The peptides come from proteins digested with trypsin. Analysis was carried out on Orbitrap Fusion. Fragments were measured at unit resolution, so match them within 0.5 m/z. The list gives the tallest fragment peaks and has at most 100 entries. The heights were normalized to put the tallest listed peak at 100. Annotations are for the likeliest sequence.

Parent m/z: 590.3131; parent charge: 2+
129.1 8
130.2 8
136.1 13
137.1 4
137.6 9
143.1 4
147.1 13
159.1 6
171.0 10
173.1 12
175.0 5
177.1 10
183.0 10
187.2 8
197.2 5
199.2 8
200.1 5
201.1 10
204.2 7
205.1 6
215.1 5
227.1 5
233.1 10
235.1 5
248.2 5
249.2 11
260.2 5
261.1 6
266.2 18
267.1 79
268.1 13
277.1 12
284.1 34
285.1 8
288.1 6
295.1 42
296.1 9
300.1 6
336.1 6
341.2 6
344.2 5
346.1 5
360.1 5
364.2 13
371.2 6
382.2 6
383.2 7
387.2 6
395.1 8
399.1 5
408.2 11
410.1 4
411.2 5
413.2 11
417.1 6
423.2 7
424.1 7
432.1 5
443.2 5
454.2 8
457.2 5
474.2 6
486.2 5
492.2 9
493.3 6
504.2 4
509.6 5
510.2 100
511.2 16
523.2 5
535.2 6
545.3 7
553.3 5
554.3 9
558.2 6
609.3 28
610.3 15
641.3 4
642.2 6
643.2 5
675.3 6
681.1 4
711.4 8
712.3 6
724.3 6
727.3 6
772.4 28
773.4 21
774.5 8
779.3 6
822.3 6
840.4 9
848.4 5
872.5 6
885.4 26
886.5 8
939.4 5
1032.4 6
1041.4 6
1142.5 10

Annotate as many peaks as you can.
y1	147.1
y2	284.1
y3	413.2
y4	510.2
y5	609.3
y6	772.4
y7	885.4
b2	295.1
b3	408.2
y1-H2O	129.1
y2-H2O	266.2
y3-H2O	395.1
y4-H2O	492.2
b2-H2O	277.1
b4-H2O	553.3
a2	267.1
immonium Y	136.1
y4 isotope	511.2
y5 isotope	610.3
y7 isotope	886.5

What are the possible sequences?
FFLYVPEHK - near certain, 99%

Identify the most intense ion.
Identity of m/z 510.2: y4 - the last 4 residues (PEHK), charge 1+.

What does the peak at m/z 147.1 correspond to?
That's y1 at m/z 147.1, in other words the last residue (K), charge 1+.